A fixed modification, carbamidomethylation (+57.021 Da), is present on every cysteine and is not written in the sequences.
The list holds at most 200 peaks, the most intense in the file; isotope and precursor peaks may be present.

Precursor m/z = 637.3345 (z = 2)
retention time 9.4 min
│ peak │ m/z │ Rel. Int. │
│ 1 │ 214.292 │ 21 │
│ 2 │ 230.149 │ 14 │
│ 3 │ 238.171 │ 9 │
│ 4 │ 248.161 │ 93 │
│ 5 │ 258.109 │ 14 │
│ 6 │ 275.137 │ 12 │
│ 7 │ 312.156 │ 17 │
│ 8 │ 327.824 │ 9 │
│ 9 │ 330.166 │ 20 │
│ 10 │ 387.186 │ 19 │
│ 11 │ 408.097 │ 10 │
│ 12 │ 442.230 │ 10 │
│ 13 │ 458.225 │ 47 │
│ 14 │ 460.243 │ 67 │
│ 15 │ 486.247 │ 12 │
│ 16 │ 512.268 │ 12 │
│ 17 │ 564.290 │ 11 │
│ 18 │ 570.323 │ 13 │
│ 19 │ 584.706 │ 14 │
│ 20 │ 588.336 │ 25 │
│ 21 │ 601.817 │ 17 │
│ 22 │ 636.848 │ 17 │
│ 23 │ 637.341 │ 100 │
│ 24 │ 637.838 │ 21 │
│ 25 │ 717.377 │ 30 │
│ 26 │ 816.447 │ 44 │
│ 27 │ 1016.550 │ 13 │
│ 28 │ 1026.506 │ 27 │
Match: AGEK(lac)VEKPDTK (prob. 0.90)
Mods: lactylation on K4 | Calculated mass: 1272.6561 Da | Error: -1.3 ppm | Explained intensity: 80% | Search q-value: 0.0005 | Species: Homo sapiens | Measured neutral mass: 1272.654 Da | Stretches of unproven order: G2-E3, P8-D9, T10-K11
Annotation: 248.161 y2 | 460.243 y4 | 588.336 y5 | 717.377 y6 | 816.447 y7 | 601.817 y10++ | 258.109 b3 | 458.225 b4 | 1026.506 b9 | 230.149 y2-H2O | 442.230 y4-H2O | 570.323 y5-H2O | 637.341 precursor++ | 312.156 int EK(lac)-H2O | 330.166 int EK(lac) | 387.186 int GEK(lac) | 637.838 precursor++ iso1

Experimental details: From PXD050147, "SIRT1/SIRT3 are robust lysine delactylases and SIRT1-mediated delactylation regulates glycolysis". Organism of origin: Homo sapiens. Conditions of this sample: strain: HepG2; material: cells; health: hepatoblastoma; genotype: wild type; extract: lysine lactylation peptide enrichment (pan anti-Kla). Digestion of the proteins employed trypsin. Spectra from Q Exactive HF, fragmentation method HCD.